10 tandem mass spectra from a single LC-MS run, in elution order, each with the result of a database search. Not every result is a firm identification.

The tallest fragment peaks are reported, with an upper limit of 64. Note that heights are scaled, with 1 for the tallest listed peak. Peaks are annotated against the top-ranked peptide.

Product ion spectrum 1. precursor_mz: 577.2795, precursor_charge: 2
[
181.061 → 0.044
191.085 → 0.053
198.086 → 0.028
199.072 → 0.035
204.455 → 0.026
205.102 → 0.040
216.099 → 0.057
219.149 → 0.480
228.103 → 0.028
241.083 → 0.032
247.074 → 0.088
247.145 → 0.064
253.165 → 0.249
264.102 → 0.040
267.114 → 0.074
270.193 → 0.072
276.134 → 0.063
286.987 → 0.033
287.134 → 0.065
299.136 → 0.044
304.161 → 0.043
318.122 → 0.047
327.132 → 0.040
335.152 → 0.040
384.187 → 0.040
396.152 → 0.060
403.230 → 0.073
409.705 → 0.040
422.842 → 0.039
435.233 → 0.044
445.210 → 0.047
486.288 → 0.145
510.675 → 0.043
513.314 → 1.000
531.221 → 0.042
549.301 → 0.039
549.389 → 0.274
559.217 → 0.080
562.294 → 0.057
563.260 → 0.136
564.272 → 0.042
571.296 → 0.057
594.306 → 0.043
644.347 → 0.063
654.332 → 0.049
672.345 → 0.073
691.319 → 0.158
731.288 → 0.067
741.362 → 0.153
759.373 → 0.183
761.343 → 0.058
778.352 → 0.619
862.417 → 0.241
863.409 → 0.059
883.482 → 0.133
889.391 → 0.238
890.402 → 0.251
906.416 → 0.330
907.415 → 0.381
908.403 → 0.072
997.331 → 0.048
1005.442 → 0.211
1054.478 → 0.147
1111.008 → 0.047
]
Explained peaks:
219.149	a2
247.145	b2
287.134	y2-NH3
304.161	y2
403.230	y3
445.210	b4-NH3
563.260	y4
691.319	y5
778.352	y6
889.391	y7-NH3
890.402	y7-NH3 isotope
906.416	y7
907.415	y7 isotope
Peptide: VFQSQC(cam)VER selected as M+1
Certainty: confident
Lower-ranked matches: none found
Chemical formula: C48H77N15O16S | Order not fixed by the main ion series: V1-F2, E8-R9

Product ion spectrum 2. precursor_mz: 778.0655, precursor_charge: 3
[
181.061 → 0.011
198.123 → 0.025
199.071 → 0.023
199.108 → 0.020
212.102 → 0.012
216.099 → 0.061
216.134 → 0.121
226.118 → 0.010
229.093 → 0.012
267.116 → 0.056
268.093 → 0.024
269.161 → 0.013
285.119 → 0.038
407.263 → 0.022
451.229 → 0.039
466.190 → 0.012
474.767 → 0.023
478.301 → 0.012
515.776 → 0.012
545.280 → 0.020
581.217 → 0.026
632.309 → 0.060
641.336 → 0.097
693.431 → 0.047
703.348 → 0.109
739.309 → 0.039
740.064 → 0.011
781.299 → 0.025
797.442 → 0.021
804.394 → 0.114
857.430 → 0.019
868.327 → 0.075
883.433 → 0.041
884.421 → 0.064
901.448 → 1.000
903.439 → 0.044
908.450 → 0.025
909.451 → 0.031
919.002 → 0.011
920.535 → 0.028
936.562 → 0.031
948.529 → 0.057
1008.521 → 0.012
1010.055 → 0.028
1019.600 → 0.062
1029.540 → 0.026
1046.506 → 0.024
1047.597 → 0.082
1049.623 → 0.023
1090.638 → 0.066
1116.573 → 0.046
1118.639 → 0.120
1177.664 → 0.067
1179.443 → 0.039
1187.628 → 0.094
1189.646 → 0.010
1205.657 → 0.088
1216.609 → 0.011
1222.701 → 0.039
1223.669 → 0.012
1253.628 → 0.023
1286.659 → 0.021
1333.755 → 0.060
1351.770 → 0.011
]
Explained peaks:
198.123	internal SK-H2O
199.071	b2-NH3
199.108	internal PT
216.099	b2
216.134	internal SK
285.119	b3-H3PO4
407.263	internal PPLV
451.229	y8²⁺
474.767	b9-H3PO4²⁺
478.301	internal PPLVA
545.280	y4
632.309	y5
641.336	b6-H3PO4
703.348	y6
739.309	b6
797.442	y15²⁺
804.394	y7
883.433	y8-H2O
884.421	y8-NH3
901.448	y8
919.002	y17²⁺
948.529	b9-H3PO4
1010.055	y19-H3PO4²⁺
1029.540	y9
1046.506	b9
1047.597	b10-H3PO4
1116.573	y10
1118.639	b11-H3PO4
1187.628	y11
1205.657	b12-H3PO4
1216.609	b11
1286.659	y12
1333.755	b13-H3PO4
Peptide: SQS(ph)LSRPPLVASKPTASQQNR
Certainty: probable
Lower-ranked matches: SQSLS(ph)RPPLVASKPTASQQNR (unlikely)
Chemical formula: C94H163N32O35P | Mass error: +2.2 ppm | Order not fixed by the main ion series: S1-Q2, S3-L4, S5-R6, P7-L9, Q18-R21

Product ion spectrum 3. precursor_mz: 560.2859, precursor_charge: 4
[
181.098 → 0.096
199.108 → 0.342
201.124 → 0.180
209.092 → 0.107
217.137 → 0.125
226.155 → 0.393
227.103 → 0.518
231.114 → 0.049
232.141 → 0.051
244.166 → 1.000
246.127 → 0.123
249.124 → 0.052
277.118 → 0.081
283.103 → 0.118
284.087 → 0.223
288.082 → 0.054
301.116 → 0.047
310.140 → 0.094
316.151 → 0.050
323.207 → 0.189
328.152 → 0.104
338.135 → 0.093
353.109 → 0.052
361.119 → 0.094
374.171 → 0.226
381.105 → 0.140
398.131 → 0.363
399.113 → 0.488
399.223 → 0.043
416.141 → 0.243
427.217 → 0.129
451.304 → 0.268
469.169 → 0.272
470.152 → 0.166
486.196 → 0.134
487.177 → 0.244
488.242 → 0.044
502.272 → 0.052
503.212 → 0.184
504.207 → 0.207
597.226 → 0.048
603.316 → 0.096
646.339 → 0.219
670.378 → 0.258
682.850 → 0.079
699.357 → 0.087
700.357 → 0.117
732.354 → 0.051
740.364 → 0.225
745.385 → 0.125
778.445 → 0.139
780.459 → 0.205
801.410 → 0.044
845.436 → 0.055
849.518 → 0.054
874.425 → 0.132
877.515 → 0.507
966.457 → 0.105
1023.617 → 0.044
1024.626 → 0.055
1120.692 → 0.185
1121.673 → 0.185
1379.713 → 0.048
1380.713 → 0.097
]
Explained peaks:
181.098	internal PT-H2O
199.108	internal PT
209.092	internal PE-H2O
226.155	y2-H2O
227.103	internal PE
244.166	y2
249.124	internal EF-CO
277.118	internal EF
283.103	b3-H2O
284.087	b3-NH3
288.082	internal GDD
301.116	b3
310.140	internal PTE-H2O
323.207	internal PPK
328.152	internal PTE
374.171	internal PEF
398.131	b4-H2O
399.113	b4-NH3
416.141	b4
427.217	internal PTEV
451.304	internal PPKK
469.169	b5-H2O
470.152	b5-NH3
487.177	b5
503.212	internal PEFE
597.226	b6-H2O
646.339	y17³⁺
670.378	y6
780.459	y7-H2O
874.425	b16-H2O²⁺
1023.617	y9
1024.626	y9 isotope
Peptide: QGDDAQPEFEPPKKPTEVPK selected as M+1
Certainty: probable
Lower-ranked matches: none found
Chemical formula: C99H153N25O34 | Order not fixed by the main ion series: Q1-D3, Q6-P11, P12-K14, P15-V18, P19-K20

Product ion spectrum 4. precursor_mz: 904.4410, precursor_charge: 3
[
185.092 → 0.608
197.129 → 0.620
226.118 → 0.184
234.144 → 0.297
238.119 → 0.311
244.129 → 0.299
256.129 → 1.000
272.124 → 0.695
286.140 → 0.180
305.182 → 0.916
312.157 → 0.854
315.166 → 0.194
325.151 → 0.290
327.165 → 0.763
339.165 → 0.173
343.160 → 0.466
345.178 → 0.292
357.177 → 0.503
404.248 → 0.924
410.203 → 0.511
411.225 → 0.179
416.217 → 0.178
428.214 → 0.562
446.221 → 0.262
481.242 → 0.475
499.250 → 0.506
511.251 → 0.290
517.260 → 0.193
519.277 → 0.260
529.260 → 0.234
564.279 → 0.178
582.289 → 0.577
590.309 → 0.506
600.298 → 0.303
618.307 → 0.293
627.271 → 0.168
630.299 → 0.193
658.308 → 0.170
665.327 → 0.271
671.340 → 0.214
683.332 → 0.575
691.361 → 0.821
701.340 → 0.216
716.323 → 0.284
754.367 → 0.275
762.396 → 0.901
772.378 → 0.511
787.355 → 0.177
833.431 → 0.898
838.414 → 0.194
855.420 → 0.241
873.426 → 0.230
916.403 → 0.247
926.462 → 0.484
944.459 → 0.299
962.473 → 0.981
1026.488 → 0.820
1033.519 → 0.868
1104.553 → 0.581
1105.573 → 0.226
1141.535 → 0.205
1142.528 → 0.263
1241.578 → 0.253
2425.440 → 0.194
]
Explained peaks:
185.092	internal PS
226.118	b3-H2O
234.144	y2
238.119	internal APS-H2O
244.129	b3
256.129	internal APS
272.124	internal AAE
286.140	internal ADV
305.182	y3
315.166	internal AATA
327.165	b4-H2O
343.160	internal PSAS
345.178	b4
357.177	internal TAPS
404.248	y4
428.214	b5-H2O
446.221	b5
499.250	b6-H2O
517.260	b6
519.277	y5
590.309	y6
600.298	b7-H2O
618.307	b7
691.361	y7
701.340	b8-H2O
762.396	y8
772.378	b9-H2O
833.431	y9
873.426	b10-H2O
944.459	b11-H2O
962.473	b11
1033.519	y11
1104.553	y12
Peptide: TAATTATTATAPSASSSGAAAEAATADVASK selected as M+1
Certainty: confident
Lower-ranked matches: none found
Chemical formula: C109H184N32O48 | Order not fixed by the main ion series: T1-A3, T8-A11, P12-A19, A21-E22, S30-K31

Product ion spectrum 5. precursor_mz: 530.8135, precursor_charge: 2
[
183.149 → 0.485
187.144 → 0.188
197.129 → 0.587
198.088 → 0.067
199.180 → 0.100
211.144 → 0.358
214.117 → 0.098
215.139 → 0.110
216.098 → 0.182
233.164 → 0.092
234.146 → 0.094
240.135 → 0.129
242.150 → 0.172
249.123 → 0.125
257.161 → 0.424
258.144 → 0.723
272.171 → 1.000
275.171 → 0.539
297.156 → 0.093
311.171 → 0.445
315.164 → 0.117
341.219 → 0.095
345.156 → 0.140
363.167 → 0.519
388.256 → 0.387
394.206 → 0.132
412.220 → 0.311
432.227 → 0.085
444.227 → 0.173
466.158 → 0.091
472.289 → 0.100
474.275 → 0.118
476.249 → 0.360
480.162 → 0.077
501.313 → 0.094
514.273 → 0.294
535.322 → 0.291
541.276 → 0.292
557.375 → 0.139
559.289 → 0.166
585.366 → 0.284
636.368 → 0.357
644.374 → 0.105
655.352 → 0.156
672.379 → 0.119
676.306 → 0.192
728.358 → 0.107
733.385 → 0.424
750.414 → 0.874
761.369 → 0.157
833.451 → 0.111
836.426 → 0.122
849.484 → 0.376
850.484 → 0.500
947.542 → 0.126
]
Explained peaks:
183.149	a2
211.144	b2
257.161	y2-H2O
258.144	y2-NH3
275.171	y2
297.156	internal VNT-H2O
311.171	internal PVN
315.164	internal VNT
345.156	internal NTF-H2O
363.167	internal NTF
388.256	y3
412.220	internal PVNT
476.249	internal NTFI
535.322	y4
559.289	internal PVNTF
636.368	y5
644.374	a6
655.352	b6-NH3
672.379	b6
733.385	y6-NH3
750.414	y6
849.484	y7
850.484	y7 isotope
Peptide: LPVNTFIQK selected as M+1
Certainty: confident
Lower-ranked matches: none found
Chemical formula: C50H82N12O13 | Order not fixed by the main ion series: L1-P2, Q8-K9

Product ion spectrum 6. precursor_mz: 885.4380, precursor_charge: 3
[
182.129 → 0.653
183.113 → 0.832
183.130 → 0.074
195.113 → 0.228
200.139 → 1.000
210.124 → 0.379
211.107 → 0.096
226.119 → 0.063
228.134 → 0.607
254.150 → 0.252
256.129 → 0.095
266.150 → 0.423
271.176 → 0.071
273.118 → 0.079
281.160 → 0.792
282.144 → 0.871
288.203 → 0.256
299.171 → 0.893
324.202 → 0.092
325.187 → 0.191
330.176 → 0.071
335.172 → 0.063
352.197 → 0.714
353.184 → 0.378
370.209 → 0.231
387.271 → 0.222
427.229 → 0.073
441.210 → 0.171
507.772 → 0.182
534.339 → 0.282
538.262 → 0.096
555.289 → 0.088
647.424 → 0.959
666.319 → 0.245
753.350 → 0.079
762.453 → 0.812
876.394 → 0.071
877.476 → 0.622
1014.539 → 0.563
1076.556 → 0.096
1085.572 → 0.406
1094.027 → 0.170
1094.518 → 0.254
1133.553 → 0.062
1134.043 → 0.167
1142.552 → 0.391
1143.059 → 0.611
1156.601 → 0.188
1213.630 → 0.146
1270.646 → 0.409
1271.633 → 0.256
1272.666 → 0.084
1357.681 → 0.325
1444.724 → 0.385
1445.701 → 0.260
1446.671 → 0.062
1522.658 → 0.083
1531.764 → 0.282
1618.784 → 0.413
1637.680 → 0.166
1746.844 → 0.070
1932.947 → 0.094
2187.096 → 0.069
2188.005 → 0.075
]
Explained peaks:
195.113	internal PP
200.139	a2
210.124	b2-H2O
211.107	b2-NH3
228.134	b2
256.129	internal PAS
266.150	internal APP
271.176	a3
273.118	internal SGQ
281.160	b3-H2O
282.144	b3-NH3
288.203	y2
299.171	b3
352.197	b4-H2O
353.184	b4-NH3
370.209	b4
387.271	y3
441.210	internal PASGQ
507.772	y8²⁺
534.339	y4
538.262	internal PPASGQ
647.424	y5
762.453	y6
877.476	y7
1014.539	y8
1085.572	y9
1094.027	y22²⁺
1133.553	y23-H2O²⁺
1134.043	y23-NH3²⁺
1142.552	y23²⁺
1143.059	y23²⁺ isotope
1156.601	y10
1213.630	y11
1270.646	y12
1357.681	y13
1444.724	y14
1531.764	y15
1618.784	y16
1746.844	y17
Peptide: QVAAPPASGQQSSSSGGAAHDDLFVLR selected as M+1
Certainty: confident
Lower-ranked matches: none found
Chemical formula: C112H177N35O40 | Order not fixed by the main ion series: Q1-V2, P6-Q10, L26-R27

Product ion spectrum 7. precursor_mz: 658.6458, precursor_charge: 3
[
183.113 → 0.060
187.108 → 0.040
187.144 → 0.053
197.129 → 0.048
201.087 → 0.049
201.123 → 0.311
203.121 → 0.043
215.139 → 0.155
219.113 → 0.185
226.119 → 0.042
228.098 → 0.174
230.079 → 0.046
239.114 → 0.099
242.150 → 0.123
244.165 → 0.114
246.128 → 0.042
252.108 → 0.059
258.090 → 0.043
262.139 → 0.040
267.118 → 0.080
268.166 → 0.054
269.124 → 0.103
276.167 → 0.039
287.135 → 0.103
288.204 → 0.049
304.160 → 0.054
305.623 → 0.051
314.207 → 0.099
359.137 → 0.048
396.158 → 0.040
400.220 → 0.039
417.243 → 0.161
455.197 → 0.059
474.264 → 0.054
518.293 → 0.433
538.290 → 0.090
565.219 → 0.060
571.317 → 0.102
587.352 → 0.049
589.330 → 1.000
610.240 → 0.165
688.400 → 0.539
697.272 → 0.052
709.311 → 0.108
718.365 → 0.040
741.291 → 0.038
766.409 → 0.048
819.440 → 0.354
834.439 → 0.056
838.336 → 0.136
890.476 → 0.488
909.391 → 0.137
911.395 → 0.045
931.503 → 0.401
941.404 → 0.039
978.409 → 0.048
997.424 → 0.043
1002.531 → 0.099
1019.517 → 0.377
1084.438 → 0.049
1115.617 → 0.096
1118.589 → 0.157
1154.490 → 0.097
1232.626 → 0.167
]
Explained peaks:
187.144	internal TI-CO
197.129	internal TI-H2O
201.087	internal EA
215.139	internal TI
228.098	b3-H2O
239.114	internal TH
252.108	internal HN
258.090	internal PC(cam)
287.135	y2-NH3
304.160	y2
359.137	internal PC(cam)T
400.220	y3-NH3
417.243	y3
518.293	y4
571.317	y5-H2O
589.330	y5
610.240	internal PC(cam)THN
688.400	y6
709.311	internal PC(cam)THNV
741.291	b7
819.440	y7
890.476	y8
1019.517	y9
1118.589	y10
1154.490	b11
1232.626	y11
Peptide: ASSPC(cam)THNVEAMVATIER selected as M+1
Certainty: confident
Lower-ranked matches: none found
Chemical formula: C80H133N25O29S2 | Order not fixed by the main ion series: A1-H7, E17-R18

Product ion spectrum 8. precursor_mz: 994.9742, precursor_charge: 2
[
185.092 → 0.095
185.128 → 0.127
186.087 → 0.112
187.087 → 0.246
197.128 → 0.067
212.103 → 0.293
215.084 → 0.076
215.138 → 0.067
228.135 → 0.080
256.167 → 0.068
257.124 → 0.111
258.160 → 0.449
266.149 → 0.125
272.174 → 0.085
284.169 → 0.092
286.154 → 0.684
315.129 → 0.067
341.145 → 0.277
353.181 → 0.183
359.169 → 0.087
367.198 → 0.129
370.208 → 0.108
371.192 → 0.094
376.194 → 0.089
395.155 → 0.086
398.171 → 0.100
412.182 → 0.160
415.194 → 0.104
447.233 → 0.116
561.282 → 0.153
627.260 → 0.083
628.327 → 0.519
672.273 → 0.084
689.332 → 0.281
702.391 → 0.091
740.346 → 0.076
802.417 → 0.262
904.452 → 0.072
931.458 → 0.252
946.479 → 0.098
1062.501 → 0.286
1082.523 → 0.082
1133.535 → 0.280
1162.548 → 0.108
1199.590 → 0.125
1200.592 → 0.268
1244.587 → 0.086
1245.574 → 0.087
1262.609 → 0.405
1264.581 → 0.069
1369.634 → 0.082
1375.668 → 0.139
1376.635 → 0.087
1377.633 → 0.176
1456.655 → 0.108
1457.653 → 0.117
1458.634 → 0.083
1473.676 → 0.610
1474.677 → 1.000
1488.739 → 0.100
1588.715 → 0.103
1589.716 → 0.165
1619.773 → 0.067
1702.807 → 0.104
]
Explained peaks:
258.160	a2
286.154	b2
315.129	internal NEA
341.145	internal PNE
353.181	internal EIQ-H2O
359.169	y3-NH3
371.192	internal EIQ
376.194	y3
412.182	internal PNEA
415.194	internal WLD
447.233	y4
561.282	y5
689.332	y6
802.417	y7
931.458	y8
1062.501	y9
1133.535	y10
1244.587	y11-H2O
1376.635	y12
1377.633	y12 isotope
1456.655	y13-NH3
1457.653	y13-NH3 isotope
1473.676	y13
1474.677	y13 isotope
1588.715	y14
1589.716	y14 isotope
Peptide: VWLDPNEAMEIQNANSR selected as M+2
Certainty: confident
Lower-ranked matches: none found
Chemical formula: C84H131N25O29S | Order not fixed by the main ion series: V1-W2, N6-E7, N15-R17

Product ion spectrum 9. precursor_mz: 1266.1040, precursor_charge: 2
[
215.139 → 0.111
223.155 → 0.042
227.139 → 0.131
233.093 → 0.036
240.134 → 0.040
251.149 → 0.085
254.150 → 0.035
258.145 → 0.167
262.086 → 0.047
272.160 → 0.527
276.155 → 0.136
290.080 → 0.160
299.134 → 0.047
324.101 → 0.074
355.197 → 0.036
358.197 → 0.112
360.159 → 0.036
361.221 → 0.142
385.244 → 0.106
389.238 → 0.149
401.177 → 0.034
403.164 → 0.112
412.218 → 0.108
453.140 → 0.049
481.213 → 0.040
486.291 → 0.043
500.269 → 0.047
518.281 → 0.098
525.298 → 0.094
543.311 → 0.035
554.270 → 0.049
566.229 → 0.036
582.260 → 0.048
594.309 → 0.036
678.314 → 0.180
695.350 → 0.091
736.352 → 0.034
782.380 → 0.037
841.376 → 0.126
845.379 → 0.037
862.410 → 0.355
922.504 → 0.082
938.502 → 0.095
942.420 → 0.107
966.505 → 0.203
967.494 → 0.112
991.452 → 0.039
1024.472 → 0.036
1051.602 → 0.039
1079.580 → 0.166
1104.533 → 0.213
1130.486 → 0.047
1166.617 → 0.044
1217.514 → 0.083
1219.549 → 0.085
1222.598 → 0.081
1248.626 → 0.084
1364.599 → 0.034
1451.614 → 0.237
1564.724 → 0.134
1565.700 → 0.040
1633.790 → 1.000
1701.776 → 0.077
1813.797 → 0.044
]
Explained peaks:
215.139	internal LT
223.155	internal HI-CO
233.093	internal MT
251.149	internal HI
254.150	b3-H2O
258.145	y2-H2O
262.086	internal C(cam)E-CO
272.160	b3
276.155	y2
290.080	internal C(cam)E
324.101	internal YC(cam)
385.244	b4
389.238	y3
403.164	internal C(cam)EL
453.140	internal YC(cam)E
486.291	b5
500.269	y4-H2O
518.281	y4
525.298	b6-H2O
543.311	b6
566.229	internal YC(cam)EL
678.314	y5
841.376	y6
938.502	a10
942.420	y7
966.505	b10
1079.580	b11
1130.486	y9
1166.617	b12
1217.514	y10
1364.599	y11
1451.614	y12
1701.776	y14
Peptide: SALLTGSAQHISFSGMTYC(cam)ELEK selected as M+1
Certainty: confident
Lower-ranked matches: none found
Chemical formula: C109H172N28O37S2 | Order not fixed by the main ion series: S1-L3, S7-Q9, G15-M16, E22-K23

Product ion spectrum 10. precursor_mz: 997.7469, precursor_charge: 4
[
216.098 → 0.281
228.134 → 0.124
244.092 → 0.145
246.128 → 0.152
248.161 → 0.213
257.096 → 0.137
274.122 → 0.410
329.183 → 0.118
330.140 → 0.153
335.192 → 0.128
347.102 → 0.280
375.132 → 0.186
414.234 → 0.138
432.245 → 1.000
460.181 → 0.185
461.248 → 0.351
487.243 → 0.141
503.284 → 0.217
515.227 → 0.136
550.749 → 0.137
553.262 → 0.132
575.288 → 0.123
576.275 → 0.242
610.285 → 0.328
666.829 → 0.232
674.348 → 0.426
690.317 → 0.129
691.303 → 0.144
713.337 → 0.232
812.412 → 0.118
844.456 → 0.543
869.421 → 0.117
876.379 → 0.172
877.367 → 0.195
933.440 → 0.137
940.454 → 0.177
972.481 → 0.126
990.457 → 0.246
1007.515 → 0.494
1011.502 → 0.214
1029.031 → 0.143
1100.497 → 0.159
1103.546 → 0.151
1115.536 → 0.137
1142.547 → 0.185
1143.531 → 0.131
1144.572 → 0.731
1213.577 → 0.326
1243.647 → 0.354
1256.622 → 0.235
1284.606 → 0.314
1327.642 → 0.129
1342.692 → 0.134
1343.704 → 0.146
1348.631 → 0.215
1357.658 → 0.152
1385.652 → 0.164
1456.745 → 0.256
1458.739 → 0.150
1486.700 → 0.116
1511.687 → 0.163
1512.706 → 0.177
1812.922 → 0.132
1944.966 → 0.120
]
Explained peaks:
216.098	internal TN
228.134	internal LN
244.092	internal DQ
246.128	a2
248.161	y2
274.122	b2
329.183	internal SQL
330.140	internal NSQ
335.192	y3
347.102	internal C(cam)GE
375.132	internal MDQ
414.234	y4-H2O
432.245	y4
460.181	b4
503.284	y5
674.348	y7
844.456	y9
972.481	y18²⁺
1007.515	y10
1029.031	y19²⁺
1142.547	b10
1144.572	y11
1213.577	b11
1243.647	y12
1256.622	b23-NH3²⁺
1284.606	b12
1342.692	y13
1343.704	y13 isotope
1357.658	a13
1385.652	b13
1456.745	y14
1486.700	b14
1812.922	y17
Peptide: IC(cam)GELNNRNAAATTNSQLLMDQLNVVHYGIGNAPSTK selected as M+3
Certainty: possible
Lower-ranked matches: IC(cam)GELNNRNAAATTN(deam)SQLLMDQLNVVHYGIGNAPSTK selected as M+2 (unlikely); IC(cam)GELNNRNAAATTNSQ(deam)LLMDQLNVVHYGIGNAPSTK selected as M+2 (unlikely)

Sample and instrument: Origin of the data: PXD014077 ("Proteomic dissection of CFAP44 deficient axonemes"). The specimen is from Leishmania mexicana MHOM/GT/2001/U1103. Protease for the digest: trypsin. For these measurements the instrument was Q Exactive and fragmentation was done by HCD.